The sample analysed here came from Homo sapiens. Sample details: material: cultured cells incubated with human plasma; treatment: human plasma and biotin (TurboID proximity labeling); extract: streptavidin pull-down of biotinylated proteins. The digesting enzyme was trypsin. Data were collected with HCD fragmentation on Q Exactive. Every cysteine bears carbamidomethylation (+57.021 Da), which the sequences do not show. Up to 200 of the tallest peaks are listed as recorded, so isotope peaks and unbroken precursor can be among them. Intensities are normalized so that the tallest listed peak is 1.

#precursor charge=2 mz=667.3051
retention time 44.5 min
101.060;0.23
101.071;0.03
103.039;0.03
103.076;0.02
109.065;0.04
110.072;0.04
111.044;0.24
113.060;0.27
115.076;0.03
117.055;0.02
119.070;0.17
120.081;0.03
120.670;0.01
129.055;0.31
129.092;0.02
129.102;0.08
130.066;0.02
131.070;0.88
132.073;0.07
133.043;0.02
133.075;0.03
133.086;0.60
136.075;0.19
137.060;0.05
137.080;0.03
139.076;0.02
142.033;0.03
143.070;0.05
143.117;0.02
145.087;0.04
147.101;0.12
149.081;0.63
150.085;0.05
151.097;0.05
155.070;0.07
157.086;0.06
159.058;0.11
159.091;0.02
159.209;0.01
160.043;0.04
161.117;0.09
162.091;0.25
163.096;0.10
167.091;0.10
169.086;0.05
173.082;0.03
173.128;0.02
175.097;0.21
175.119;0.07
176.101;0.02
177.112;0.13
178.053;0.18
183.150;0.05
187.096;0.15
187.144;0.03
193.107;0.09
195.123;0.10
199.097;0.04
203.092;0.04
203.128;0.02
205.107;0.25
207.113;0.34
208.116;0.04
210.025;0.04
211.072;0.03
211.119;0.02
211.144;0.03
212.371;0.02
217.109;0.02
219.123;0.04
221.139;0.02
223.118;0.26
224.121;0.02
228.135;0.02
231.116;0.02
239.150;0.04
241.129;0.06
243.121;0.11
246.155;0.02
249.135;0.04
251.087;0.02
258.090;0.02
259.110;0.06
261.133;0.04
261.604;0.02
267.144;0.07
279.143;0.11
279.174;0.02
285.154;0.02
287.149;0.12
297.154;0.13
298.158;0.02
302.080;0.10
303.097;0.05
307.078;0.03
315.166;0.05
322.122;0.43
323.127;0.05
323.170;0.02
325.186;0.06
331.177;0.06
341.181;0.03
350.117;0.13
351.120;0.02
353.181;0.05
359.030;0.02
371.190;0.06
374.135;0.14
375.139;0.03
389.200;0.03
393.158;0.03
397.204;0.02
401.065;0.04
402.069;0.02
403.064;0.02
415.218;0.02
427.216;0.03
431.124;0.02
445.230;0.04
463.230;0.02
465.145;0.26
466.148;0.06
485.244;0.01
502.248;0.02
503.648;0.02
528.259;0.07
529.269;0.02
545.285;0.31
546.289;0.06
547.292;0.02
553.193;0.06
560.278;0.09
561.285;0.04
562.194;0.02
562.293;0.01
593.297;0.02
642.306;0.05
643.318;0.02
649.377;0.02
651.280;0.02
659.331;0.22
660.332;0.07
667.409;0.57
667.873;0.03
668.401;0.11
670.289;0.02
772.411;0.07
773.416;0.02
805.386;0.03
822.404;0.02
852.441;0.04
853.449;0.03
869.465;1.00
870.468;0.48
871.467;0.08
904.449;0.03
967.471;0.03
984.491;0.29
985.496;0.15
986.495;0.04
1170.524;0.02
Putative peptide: [Delta:H(2)C(2)]-YCDPINPCLR (0.90)
PTMs: an acetaldehyde adduct on the N-terminus
Share of listed intensity explained: 31%
Bond coverage: 6 of 9
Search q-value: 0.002
Protein's organism: Homo sapiens
Order taken from the database: Y1-C2, P7-L9
Ions assigned: 133.043 = immonium C(cam) | 136.075 = immonium Y | 137.080 = immonium Y isotope | 162.091 = a1+ | 175.119 = y1+ | 322.122 = a2+ | 323.127 = a2+ isotope | 325.186 = PIN internal | 350.117 = b2+ | 351.120 = b2+ isotope | 465.145 = b3+ | 466.148 = b3+ isotope | 528.259 = y4-NH3+ | 545.285 = y4+ | 546.289 = y4+ isotope | 547.292 = y4+ 2nd isotope | 562.194 = b4+ | 642.306 = y5-NH3+ | 659.331 = y5+ | 660.332 = y5+ isotope | 772.411 = y6+ | 773.416 = y6+ isotope | 852.441 = y7-NH3+ | 853.449 = y7-NH3+ isotope | 869.465 = y7+ | 870.468 = y7+ isotope | 871.467 = y7+ 2nd isotope | 967.471 = y8-NH3+ | 984.491 = y8+ | 985.496 = y8+ isotope | 986.495 = y8+ 2nd isotope